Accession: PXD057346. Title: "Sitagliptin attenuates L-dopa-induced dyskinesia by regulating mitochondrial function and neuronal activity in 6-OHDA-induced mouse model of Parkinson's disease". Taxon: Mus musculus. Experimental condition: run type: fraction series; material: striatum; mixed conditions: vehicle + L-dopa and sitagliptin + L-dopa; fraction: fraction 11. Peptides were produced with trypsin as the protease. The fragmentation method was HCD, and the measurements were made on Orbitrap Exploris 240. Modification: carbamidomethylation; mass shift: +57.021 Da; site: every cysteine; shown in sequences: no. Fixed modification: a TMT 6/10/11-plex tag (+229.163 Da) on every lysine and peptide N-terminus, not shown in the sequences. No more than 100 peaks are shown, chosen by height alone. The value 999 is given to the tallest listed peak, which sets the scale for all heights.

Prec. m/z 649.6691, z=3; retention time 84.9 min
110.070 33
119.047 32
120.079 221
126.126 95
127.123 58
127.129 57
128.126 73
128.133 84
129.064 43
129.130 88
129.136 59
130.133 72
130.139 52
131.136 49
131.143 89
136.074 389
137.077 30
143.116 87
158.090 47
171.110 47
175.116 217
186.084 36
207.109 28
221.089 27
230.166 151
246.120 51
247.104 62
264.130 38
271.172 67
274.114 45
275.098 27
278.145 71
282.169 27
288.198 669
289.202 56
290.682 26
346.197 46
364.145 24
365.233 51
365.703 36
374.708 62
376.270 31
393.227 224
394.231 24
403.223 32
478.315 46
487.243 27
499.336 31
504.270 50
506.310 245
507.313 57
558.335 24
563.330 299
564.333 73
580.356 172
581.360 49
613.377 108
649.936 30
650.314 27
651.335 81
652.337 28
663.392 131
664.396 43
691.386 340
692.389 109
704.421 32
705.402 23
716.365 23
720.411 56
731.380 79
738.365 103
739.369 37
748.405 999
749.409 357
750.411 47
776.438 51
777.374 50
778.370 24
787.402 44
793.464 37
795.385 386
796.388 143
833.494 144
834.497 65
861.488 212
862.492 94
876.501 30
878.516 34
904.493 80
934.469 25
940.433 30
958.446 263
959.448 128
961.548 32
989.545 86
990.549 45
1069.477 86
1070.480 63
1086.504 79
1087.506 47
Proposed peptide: YLGQGLQYGSFTDLR
How sure: 99%
Alternatives: n/a
Calculated mass: 1946.0101 Da
Error: -12.6 ppm
Share of listed intensity explained: 85%
Bond coverage: 14 of 14
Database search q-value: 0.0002
Organism: Mus musculus
Fragment matches:
120.079  immonium F
126.126  reporter ion
127.123  reporter ion
127.129  reporter ion
128.126  reporter ion
128.133  reporter ion
129.130  reporter ion
129.136  reporter ion
130.133  reporter ion
130.139  reporter ion
131.136  reporter ion
131.143  reporter ion
136.074  immonium Y
137.077  immonium Y iso1
143.116  internal LG-CO
158.090  y1-NH3+
171.110  internal LG
175.116  y1+
186.084  internal GQ
221.089  internal YG
230.166  whole tag
271.172  y2-NH3+
288.198  y2+
289.202  y2+ iso1
364.145  internal FTD
365.233  a1+
393.227  b1+
394.231  b1+ iso1
403.223  y3+
478.315  a2+
487.243  y4-NH3+
504.270  y4+
506.310  b2+
507.313  b2+ iso1
563.330  b3+
564.333  b3+ iso1
651.335  y5+
652.337  y5+ iso1
663.392  a4+
664.396  a4+ iso1
691.386  b4+
692.389  b4+ iso1
720.411  a5+
731.380  b5-NH3+
738.365  y6+
739.369  y6+ iso1
748.405  b5+
749.409  b5+ iso1
750.411  b5+ iso2
777.374  y7-H2O+
795.385  y7+
796.388  y7+ iso1
833.494  a6+
834.497  a6+ iso1
861.488  b6+
862.492  b6+ iso1
940.433  y8-H2O+
958.446  y8+
959.448  y8+ iso1
961.548  a7+
989.545  b7+
990.549  b7+ iso1
1069.477  y9-NH3+
1070.480  y9-NH3+ iso1
1086.504  y9+
1087.506  y9+ iso1